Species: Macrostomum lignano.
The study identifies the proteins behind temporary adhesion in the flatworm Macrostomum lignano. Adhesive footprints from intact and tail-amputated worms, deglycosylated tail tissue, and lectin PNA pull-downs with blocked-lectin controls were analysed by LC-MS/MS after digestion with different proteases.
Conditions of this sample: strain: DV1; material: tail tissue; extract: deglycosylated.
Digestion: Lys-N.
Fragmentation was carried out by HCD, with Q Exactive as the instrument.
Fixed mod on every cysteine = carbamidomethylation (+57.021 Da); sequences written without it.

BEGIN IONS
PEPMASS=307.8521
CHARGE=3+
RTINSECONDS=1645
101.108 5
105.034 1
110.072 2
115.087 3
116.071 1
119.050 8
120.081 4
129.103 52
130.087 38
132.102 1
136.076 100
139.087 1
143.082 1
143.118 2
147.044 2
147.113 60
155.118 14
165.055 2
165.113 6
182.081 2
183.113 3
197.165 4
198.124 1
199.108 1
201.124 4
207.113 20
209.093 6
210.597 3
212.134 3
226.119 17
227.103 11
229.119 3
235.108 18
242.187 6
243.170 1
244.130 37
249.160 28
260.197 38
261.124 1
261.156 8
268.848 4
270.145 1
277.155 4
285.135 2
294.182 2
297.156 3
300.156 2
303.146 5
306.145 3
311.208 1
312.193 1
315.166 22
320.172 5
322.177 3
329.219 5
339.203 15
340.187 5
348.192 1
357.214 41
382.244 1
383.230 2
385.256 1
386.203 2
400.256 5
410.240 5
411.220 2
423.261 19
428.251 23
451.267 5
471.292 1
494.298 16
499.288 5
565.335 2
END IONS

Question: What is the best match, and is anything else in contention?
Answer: KDIAAYIK (high)

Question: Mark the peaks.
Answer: 101.108 [a1]; 115.087 [int(AA-CO)]; 129.103 [y1-H2O]; 130.087 [y1-NH3]; 136.076 [imm Y]; 143.082 [int(AA)]; 147.113 [y1]; 201.124 [int(DI-CO)]; 207.113 [int(AY-CO)]; 212.134 [y3^2]; 226.119 [b2-H2O]; 227.103 [b2-NH3]; 229.119 [int(DI)]; 235.108 [int(AY)]; 242.187 [y2-H2O]; 243.170 [y2-NH3]; 244.130 [b2]; 249.160 [int(YI-CO)]; 260.197 [y2]; 277.155 [int(YI)]; 300.156 [int(DIA)]; 306.145 [int(AAY)]; 329.219 [a3]; 339.203 [b3-H2O]; 340.187 [b3-NH3]; 348.192 [int(AYI)]; 357.214 [b3]; 400.256 [a4]; 410.240 [b4-H2O]; 411.220 [b4-NH3]; 423.261 [y3]; 428.251 [b4]; 471.292 [a5]; 494.298 [y4]; 499.288 [b5]; 565.335 [y5]

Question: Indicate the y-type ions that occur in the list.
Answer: y1, y2, y3, y4 and y5.

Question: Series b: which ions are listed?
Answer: b2, b3, b4 and b5.

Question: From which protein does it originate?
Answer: BHLH domain-containing protein (A0A1I8IL16), residues 704 to 711 (not unique: other genes encoding it, 7).